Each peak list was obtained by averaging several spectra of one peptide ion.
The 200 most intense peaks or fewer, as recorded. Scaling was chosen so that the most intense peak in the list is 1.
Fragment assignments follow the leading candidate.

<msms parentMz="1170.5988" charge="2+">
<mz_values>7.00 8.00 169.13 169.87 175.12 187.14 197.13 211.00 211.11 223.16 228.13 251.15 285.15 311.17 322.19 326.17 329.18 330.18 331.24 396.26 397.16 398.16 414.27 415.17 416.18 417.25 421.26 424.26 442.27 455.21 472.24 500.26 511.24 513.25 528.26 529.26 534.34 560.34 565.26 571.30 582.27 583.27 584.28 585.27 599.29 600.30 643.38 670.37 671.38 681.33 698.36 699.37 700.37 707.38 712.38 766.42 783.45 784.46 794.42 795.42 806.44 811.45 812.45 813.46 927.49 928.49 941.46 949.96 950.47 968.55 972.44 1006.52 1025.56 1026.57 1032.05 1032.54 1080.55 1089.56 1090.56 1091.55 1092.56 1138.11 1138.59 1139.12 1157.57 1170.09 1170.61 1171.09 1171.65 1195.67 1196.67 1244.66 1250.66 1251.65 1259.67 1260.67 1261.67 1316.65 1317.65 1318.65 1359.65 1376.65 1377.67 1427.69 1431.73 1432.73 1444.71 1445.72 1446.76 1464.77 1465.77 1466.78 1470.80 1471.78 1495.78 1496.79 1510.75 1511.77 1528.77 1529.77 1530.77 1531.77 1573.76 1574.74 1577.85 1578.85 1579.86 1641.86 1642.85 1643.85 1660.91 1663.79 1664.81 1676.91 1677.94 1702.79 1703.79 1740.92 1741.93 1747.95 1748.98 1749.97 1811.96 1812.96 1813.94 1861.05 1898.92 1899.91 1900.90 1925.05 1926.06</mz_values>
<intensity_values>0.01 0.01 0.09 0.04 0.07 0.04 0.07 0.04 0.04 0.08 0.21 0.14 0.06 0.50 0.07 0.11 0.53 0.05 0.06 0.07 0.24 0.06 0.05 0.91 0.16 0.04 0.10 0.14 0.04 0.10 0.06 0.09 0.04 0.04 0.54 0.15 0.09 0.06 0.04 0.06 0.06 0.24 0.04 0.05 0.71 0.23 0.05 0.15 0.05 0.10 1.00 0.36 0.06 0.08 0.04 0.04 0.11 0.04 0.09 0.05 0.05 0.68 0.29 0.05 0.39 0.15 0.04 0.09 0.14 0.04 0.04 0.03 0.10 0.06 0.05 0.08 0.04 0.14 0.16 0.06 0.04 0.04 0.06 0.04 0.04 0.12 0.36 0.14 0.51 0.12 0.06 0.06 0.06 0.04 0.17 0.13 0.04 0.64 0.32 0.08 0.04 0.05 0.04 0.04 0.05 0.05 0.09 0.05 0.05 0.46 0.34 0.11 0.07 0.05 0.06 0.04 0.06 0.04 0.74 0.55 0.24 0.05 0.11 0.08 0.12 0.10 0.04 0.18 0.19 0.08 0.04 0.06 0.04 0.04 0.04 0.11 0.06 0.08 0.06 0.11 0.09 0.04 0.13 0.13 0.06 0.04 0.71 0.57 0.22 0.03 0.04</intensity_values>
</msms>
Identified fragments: 331.24 is y3 +ALK; 560.34 is y5 +TQ; 707.38 is y6 +M[Oxidation]; 806.44 is y7 +V; 1032.54 is y9 +PE; 1089.56 is y10 +G; 1259.67 is y12 +GI; 1431.73 is y14 +GD; 1528.77 is y15 +P; 1641.86 is y16 +L; 1740.92 is y17 +V; 1811.96 is y18 +A; 1925.05 is y19 +I; 941.46 is b18 2+; 442.27 is y4-NH3; 643.38 is y6-CH4SO; 968.55 is y9-CH4SO; 1025.56 is y10-CH4SO; 1195.67 is y12-CH4SO; 1464.77 is y15-CH4SO; 1510.75 is y15-H2O; 1577.85 is y16-CH4SO; 1676.91 is y17-CH4SO; 1747.95 is y18-CH4SO; 1861.05 is y19-CH4SO; 582.27 is b5-H2O; 681.33 is b6-H2O; 794.42 is b7-H2O; 1138.59 is prec-CH4SO 2+; 1170.61 is prec 2+; 795.42 is b7-H2O M+1; 1026.57 is y10-CH4SO M+1; 1090.56 is y10 M+1; 1091.55 is y10 M+2; 1092.56 is y10 M+3; 1196.67 is y12-CH4SO M+1; 1260.67 is y12 M+1; 1261.67 is y12 M+2; 1432.73 is y14 M+1; 1465.77 is y15-CH4SO M+1; 1466.78 is y15-CH4SO M+2; 1511.77 is y15-H2O M+1; 1529.77 is y15 M+1; 1530.77 is y15 M+2; 1531.77 is y15 M+3; 1578.85 is y16-CH4SO M+1; 1579.86 is y16-CH4SO M+2; 1642.85 is y16 M+1; 1643.85 is y16 M+2; 1741.93 is y17 M+1; 1748.98 is y18-CH4SO M+1; 1749.97 is y18-CH4SO M+2; 1812.96 is y18 M+1; 1813.94 is y18 M+2; 1926.06 is y19 M+1
Top candidate: N[Deamidated]YHIAVLPGDGIGPEVM[Oxidation]TQALK (high)
Elemental formula: C104H166N26O33S | Share of listed intensity explained: 30% | Bonds covered: 14 of 21 | Protein: 3-isopropylmalate dehydrogenase (leuB, P30125) | Taxon: Escherichia coli

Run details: The origin of the sample is Escherichia coli. Fragmentation method: HCD.